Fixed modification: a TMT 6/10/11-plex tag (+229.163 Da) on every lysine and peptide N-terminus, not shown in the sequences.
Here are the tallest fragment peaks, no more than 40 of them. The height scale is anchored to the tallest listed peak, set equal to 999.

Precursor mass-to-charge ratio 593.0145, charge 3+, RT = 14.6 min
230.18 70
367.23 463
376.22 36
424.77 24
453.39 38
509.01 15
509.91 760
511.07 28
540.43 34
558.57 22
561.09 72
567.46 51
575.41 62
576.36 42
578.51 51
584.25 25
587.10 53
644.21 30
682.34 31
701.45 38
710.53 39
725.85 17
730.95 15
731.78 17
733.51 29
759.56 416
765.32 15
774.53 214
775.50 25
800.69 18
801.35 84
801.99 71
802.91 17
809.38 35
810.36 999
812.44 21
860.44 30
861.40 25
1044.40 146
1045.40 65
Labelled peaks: 376.22 -> y1 +K, 733.51 -> y2 +K, 367.23 -> y2^2+, 424.77 -> y3^2+ +D, 453.39 -> y4^2+ +G, 509.91 -> y5^2+ +L, 567.46 -> y6^2+ +D, 682.34 -> y8^2+ +TE, 644.21 -> b4, 759.56 -> b5 +D, 1044.40 -> b8 +LGD, 701.45 -> b9^2+ +K, 587.10 -> precursor-18^3+, 1045.40 -> b8 isotope
Candidate peptides:
1. PSTEDLGDKK	confident, 99%
Modified residues: only the fixed ones
Chemical formula: C69[13C]12H136N15[15N]3O25
Precursor error: -1.2 ppm
Share of listed intensity explained: 51%
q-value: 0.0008
Protein match: Small ubiquitin-related modifier 1 (SUMO1, P63165)

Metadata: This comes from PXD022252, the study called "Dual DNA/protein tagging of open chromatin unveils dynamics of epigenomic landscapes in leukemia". The sample derives from Homo sapiens. Conditions of this sample: material: nuclear lysate; extract: streptavidin enrichment of biotin-tagged chromatin proteins. The protease here was trypsin. For these measurements the instrument was LTQ Orbitrap and fragmentation was done by CID. Fragment m/z values are accurate only to about 0.5.